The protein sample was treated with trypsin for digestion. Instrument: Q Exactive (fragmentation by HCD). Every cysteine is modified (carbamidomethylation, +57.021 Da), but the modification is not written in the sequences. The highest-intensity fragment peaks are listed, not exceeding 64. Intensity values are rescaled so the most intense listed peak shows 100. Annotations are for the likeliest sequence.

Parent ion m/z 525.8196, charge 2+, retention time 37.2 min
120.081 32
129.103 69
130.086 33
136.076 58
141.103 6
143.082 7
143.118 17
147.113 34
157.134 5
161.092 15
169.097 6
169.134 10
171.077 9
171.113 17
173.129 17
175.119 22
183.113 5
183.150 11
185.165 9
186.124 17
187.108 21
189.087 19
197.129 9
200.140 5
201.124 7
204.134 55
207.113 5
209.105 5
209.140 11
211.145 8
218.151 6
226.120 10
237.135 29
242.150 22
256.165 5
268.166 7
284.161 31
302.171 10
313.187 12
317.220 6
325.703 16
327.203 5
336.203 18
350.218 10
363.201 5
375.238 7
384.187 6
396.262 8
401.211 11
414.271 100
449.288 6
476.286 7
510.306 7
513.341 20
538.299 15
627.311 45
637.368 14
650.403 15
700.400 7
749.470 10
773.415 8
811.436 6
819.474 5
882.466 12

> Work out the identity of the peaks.
* 147.113 = y1+
* 204.134 = y2+
* 317.220 = y3+
* 414.271 = y4+
* 513.341 = y5+
* 650.403 = y6+
* 325.703 = y6++
* 749.470 = y7+
* 375.238 = y7++
* 189.087 = b2+
* 302.171 = b3+
* 538.299 = b5+
* 637.368 = b6+
* 129.103 = y1-H2O+
* 130.086 = y1-NH3+
* 186.124 = y2-H2O+
* 187.108 = y2-NH3+
* 396.262 = y4-H2O+
* 171.077 = b2-H2O+
* 284.161 = b3-H2O+
* 161.092 = a2+
* 510.306 = a5+
* 143.118 = int. IG-CO
* 169.134 = int. VP-CO
* 171.113 = int. IG
* 173.129 = int. SI-CO
* 183.113 = int. SI-H2O
* 183.150 = int. PI-CO
* 197.129 = int. VP
* 201.124 = int. SI
* 209.140 = int. VH-CO
* 211.145 = int. PI
* 237.135 = int. VH
* 268.166 = int. PIG
* 336.203 = int. VHV
* 350.218 = int. IVH
* 449.288 = int. IVHV

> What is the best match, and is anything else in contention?
TSIVHVPIGK (confident)